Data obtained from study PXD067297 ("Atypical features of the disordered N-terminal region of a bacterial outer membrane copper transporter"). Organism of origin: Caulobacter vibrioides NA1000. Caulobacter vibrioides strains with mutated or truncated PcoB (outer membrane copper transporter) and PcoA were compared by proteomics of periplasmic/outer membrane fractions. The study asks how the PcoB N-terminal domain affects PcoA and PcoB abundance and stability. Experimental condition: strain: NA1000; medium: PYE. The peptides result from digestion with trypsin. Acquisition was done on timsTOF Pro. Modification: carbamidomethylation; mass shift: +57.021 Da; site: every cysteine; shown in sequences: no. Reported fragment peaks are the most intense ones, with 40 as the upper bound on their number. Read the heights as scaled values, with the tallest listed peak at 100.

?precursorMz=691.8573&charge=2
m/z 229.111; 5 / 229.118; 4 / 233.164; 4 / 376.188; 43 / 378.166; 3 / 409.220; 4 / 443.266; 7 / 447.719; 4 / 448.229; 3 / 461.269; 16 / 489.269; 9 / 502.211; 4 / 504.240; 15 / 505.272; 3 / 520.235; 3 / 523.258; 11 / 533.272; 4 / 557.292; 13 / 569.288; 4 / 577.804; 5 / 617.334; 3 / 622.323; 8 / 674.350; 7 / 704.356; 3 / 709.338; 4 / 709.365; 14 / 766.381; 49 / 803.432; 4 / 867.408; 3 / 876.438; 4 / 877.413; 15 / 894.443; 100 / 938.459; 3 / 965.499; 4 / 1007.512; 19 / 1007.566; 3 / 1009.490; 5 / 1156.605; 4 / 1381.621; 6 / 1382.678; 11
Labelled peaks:
409.22 → y(3)
523.26 → y(4)
622.32 → y(5)
709.37 → y(6)
766.38 → y(7)
894.44 → y(8)
447.72 → y(8)^2
1007.51 → y(9)
577.80 → y(10)^2
229.12 → b(2)
376.19 → b(3)
489.27 → b(4)
617.33 → b(5)
674.35 → b(6)
876.44 → y(8)-H2O
877.41 → y(8)-NH3
569.29 → y(10)-NH3^2
Ranking: {"IDFIQGSVNYAR": "99%"}
Mods: none
Monoisotopic mass: 1381.6990 Da
Share of listed intensity explained: 70%
Bonds covered: 8 of 11
Termini: one end was not made by the enzyme